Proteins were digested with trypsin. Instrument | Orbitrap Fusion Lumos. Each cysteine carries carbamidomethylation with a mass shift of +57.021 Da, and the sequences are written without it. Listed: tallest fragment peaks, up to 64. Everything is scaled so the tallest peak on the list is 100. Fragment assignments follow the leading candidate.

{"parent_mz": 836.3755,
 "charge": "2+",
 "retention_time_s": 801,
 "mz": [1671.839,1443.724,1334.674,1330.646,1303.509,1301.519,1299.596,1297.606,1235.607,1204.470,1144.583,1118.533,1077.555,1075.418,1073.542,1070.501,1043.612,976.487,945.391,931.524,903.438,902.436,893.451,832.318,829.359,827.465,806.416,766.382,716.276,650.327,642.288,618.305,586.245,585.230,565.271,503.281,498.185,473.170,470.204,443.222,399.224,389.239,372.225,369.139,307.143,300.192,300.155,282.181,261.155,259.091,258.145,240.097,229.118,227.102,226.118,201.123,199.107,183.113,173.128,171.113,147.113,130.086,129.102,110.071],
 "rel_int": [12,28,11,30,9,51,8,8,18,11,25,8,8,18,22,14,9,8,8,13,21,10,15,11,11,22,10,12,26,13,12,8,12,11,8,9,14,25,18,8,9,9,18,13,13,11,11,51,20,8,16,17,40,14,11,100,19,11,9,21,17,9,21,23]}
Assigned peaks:
mz,ion
147.113,y1 +K
307.143,y2 +C
470.204,y3 +Y
585.230,y4 +D
716.276,y5 +M
829.359,y6 +I
1075.418,y8 +MD
1204.470,y9 +E
1301.519,y10 +P
201.123,b2 +LS
300.192,b3 +V
129.102,y1-H2O
130.086,y1-NH3
183.113,b2-H2O
282.181,b3-H2O
173.128,a2
258.145,int SVA
473.170,int PEMD
Leading candidate: LSVAPEMDIMDYCK
ID confidence: confident, 99%
Molecular formula: C71H114N16O24S3
Monoisotopic mass: 1670.7354 Da
Error: +0.6 ppm
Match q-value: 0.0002
Precursor neutral mass: 1670.736 Da
Order taken from the database: L1-S2, M7-D8